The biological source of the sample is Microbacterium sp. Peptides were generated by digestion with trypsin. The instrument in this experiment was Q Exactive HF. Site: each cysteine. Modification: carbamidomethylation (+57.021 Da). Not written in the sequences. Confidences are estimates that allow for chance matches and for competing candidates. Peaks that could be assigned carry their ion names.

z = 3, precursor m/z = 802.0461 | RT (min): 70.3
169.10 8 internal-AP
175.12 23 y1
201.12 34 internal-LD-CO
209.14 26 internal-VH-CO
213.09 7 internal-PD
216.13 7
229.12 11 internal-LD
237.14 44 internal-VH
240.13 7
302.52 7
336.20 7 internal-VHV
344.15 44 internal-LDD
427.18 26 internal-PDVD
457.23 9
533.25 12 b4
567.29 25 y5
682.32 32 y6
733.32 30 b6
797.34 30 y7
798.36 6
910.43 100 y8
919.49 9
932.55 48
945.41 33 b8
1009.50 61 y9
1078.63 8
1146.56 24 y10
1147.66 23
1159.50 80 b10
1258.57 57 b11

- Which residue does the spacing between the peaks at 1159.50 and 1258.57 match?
  The distance between the peaks is 99.07, which fits the residue mass of valine (V), 99.07.

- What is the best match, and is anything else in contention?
  RFNDEAPDVDVHVLDDFSTGR 99%